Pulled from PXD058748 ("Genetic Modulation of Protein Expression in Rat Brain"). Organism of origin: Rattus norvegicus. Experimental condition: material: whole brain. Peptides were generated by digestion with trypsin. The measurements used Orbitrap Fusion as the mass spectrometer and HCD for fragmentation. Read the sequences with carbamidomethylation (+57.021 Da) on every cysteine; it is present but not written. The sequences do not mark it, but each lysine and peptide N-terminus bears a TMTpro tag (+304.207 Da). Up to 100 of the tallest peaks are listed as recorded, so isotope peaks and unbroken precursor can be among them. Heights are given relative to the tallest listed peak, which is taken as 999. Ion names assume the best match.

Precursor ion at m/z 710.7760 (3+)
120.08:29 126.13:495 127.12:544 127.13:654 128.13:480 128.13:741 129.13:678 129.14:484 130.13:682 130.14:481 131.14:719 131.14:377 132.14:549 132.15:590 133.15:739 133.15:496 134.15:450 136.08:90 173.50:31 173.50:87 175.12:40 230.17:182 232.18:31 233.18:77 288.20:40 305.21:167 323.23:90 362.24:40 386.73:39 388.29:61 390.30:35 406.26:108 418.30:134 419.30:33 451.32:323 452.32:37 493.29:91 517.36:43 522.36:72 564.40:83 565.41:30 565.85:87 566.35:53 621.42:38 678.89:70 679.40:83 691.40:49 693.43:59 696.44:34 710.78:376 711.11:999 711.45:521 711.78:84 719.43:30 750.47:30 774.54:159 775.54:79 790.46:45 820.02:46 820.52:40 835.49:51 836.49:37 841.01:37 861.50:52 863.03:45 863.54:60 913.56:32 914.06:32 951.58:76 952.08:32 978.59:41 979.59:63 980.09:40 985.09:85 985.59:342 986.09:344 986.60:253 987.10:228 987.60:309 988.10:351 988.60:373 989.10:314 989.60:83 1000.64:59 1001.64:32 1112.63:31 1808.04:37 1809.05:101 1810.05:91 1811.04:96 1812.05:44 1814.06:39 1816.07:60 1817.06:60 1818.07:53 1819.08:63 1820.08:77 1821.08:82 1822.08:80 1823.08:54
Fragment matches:
  451.32 y1
  564.40 y2
  774.54 y4
  1000.64 y6
  863.03 y13 2+
  406.26 b1
  493.29 b2
  691.40 b4
  790.46 b5
  861.50 b6
  565.85 b8 2+
  678.89 b10 2+
  710.78 precursor 3+
  305.21 intact tag
  126.13 reporter ion
  127.12 reporter ion
  127.13 reporter ion
  128.13 reporter ion
  128.13 reporter ion
  129.13 reporter ion
  129.14 reporter ion
  130.13 reporter ion
  130.14 reporter ion
  131.14 reporter ion
  131.14 reporter ion
  132.14 reporter ion
  132.15 reporter ion
  133.15 reporter ion
  133.15 reporter ion
  134.15 reporter ion
  452.32 y1 M+1
  565.41 y2 M+1
  566.35 b8 2+ M+1
  679.40 b10 2+ M+1
  775.54 y4 M+1
  863.54 y13 2+ M+1
  1001.64 y6 M+1
Peptide call: TSPTVALRPEPLLK, 99%
Formula: C85[13C]14H170N20[15N]4O26
Theoretical neutral mass: 2129.3069 Da
Bond coverage: 9 of 13
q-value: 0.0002
Protein's organism: Rattus norvegicus
Neutral mass: 2129.306 Da
Order not shown by the fragments: P3-T4, L7-R8, P9-E10, P11-L12